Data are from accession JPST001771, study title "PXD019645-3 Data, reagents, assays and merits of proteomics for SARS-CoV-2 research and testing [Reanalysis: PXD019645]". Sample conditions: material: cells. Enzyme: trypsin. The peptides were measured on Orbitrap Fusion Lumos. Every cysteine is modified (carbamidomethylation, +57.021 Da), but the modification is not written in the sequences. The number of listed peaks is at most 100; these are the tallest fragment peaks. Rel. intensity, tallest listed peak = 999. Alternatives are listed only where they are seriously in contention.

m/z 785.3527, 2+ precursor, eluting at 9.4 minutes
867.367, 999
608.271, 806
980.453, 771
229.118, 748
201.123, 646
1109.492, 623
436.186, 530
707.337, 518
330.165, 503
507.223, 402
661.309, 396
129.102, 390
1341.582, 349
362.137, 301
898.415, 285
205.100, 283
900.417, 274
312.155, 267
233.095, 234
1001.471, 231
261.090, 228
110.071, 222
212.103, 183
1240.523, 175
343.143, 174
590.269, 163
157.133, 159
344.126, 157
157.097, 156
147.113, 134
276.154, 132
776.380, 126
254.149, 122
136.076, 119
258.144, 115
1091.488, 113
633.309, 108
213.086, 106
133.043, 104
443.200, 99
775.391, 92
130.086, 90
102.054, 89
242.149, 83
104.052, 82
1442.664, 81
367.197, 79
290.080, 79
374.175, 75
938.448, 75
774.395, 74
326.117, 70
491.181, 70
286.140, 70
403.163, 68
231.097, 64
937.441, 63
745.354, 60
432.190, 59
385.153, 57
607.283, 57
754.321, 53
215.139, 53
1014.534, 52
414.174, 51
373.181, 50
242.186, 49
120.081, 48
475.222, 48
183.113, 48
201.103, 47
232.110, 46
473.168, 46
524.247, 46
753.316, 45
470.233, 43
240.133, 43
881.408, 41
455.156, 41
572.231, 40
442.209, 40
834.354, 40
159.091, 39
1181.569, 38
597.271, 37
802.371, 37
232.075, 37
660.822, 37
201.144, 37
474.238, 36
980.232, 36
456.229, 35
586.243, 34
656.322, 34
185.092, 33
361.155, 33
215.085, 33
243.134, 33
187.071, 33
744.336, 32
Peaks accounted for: y7 at 867.37; y5 at 608.27; y8 at 980.45; b2 at 229.12; a2 at 201.12; y9 at 1109.49; y3 at 436.19; y6 at 707.34; b3 at 330.17; y4 at 507.22; y1-H2O at 129.10; y11 at 1341.58; int(ETM) at 362.14; int(TM-CO) at 205.10; b3-H2O at 312.16; int(TM) at 233.10; int(ME) at 261.09; y10 at 1240.52; int(CVT-H2O) at 343.14; int(ETM-H2O) at 344.13; y1 at 147.11; y2 at 276.15; y2-H2O at 258.14; y9-H2O at 1091.49; int(ET-H2O) at 213.09; imm C(cam) at 133.04; b4-H2O at 443.20; y1-NH3 at 130.09; imm E at 102.05; imm M at 104.05; int(CE) at 290.08; int(MEL) at 374.18; int(ETME) at 491.18; int(ELC) at 403.16; int(ET) at 231.10; int(CVTA) at 432.19; int(ELC-H2O) at 385.15; int(EL-CO) at 215.14; int(TMEL) at 475.22; b5-H2O at 572.23; int(AC) at 232.08; int(LCVT) at 474.24; int(CVT) at 361.16; int(TM-H2O) at 215.09; int(EL) at 243.13
Possible sequences:
- VETMELCVTACEK (99%)
Mods: only the fixed ones
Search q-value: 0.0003
Observed mass: 1568.691 Da